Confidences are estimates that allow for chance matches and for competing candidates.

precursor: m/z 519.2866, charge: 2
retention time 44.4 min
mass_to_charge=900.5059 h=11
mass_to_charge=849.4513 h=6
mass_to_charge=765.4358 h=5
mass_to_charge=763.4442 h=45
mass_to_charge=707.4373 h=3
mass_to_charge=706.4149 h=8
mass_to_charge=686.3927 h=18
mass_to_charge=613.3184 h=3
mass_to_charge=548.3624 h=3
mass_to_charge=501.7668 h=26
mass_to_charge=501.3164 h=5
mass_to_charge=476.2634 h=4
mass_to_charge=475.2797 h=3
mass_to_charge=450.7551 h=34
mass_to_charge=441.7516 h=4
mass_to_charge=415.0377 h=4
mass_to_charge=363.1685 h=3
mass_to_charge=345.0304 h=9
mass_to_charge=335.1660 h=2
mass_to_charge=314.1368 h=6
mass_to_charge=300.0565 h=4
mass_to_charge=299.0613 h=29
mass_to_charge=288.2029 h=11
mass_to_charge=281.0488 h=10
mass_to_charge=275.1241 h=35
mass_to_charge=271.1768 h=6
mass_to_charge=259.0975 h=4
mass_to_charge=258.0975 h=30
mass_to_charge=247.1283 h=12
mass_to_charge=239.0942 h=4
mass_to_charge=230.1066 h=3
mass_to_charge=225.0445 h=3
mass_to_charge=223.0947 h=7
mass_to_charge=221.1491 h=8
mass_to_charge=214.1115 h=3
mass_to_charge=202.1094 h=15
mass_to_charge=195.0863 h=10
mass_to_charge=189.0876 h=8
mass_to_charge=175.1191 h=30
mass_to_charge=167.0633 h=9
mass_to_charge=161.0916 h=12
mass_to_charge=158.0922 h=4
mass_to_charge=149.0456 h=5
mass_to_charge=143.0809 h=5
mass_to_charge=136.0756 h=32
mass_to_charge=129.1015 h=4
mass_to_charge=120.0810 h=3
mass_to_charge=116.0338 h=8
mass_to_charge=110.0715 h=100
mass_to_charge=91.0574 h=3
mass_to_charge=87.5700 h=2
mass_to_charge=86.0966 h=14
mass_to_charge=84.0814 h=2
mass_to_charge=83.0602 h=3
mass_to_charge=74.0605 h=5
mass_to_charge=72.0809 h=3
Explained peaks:
m/z 74.0605: imm(T)
m/z 86.0966: imm(L/I)
m/z 110.0715: imm(H)
m/z 120.0810: imm(F)
m/z 158.0922: y1-NH3
m/z 175.1191: y1
m/z 195.0863: b4^2
m/z 247.1283: a2
m/z 271.1768: y2-NH3
m/z 275.1241: b2
m/z 288.2029: y2
m/z 314.1368: b3-H2O
m/z 363.1685: internal GGTF
m/z 441.7516: y8-H2O^2
m/z 450.7551: y8^2
m/z 548.3624: y4
m/z 706.4149: y6
m/z 763.4442: y7
m/z 900.5059: y8
Leading candidate: HHGGTFLIR (tentative, 50%) or HHGGTFIIR (tentative, 50%)
Measured neutral mass: 1036.559 Da

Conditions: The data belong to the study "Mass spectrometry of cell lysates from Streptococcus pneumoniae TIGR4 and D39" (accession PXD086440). Species in the dataset: Streptococcus pneumoniae TIGR4 and Streptococcus pneumoniae D39. The sample: strain: D39; genotype: wild type; material: cell lysate; extract: size-exclusion fractions 4-5, >10 kDa, SDS-PAGE band. The sample was digested using trypsin. The peptides were measured on Q Exactive HF.